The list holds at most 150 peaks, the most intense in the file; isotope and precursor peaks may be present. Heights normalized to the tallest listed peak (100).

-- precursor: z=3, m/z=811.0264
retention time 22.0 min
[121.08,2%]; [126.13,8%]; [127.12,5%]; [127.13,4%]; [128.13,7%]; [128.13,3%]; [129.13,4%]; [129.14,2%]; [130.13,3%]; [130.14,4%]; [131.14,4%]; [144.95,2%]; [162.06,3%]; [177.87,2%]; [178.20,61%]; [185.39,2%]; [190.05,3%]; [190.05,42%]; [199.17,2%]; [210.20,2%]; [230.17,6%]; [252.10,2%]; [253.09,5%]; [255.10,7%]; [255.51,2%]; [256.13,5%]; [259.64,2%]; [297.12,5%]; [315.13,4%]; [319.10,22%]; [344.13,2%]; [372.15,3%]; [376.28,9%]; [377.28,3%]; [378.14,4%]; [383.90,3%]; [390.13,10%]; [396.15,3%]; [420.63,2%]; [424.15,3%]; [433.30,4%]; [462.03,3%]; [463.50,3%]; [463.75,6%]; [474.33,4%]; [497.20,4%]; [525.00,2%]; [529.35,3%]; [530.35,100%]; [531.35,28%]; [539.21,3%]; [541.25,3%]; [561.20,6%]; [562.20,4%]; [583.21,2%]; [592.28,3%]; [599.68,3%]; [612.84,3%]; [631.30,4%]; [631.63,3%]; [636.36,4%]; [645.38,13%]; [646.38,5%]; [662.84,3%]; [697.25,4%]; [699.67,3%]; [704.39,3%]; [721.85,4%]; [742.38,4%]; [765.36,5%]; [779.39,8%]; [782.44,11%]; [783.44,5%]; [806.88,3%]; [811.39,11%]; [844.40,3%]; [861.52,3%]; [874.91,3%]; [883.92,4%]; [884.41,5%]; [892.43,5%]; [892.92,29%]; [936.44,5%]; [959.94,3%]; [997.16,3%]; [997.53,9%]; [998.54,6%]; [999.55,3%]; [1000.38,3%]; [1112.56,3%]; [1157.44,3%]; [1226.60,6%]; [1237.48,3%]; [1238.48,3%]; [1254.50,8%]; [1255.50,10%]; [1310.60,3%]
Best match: (ac)-M(ox)EANGSPGTSGSANDSQHDPGK(tmt) (prob. 0.99)
Mods: acetylation on the N-terminus, oxidation on M1 and a TMT 6/10/11-plex tag on K22 | Formula: C93[13C]4H152N29[15N]O41S | Precursor error: +0.7 ppm | Matched intensity: 57% | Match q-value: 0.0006 | Precursor neutral mass: 2430.057 Da
Peak annotations: reporter ion at 126.13, reporter ion at 127.12, reporter ion at 127.13, reporter ion at 128.13, reporter ion at 128.13, reporter ion at 129.13, reporter ion at 129.14, reporter ion at 130.13, reporter ion at 130.14, reporter ion at 131.14, a1 at 162.06, b1 at 190.05, tag ion at 230.17, int(HD) at 253.09, b2-CH4SO at 255.10, int(PGT) at 256.13, int(EAN-H2O) at 297.12, int(EAN) at 315.13, b2 at 319.10, int(EANG) at 372.15, y1 at 376.28, y1 M+1 at 377.28, b3 at 390.13, y2 at 433.30, b5-CH4SO at 497.20, y3 at 530.35, y3 M+1 at 531.35, b5 at 561.20, b5 M+1 at 562.20, y4 at 645.38, y4 M+1 at 646.38, y5 at 782.44, y5 M+1 at 783.44, y16-NH3++ at 883.92, y16++ at 892.43, y7 at 997.53, y7 M+1 at 998.54, y8 at 1112.56, y9 at 1226.60

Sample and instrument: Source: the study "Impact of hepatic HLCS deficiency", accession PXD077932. Derived from Mus musculus. The digestion used trypsin. Fragmentation: HCD; instrument: Orbitrap Fusion Lumos.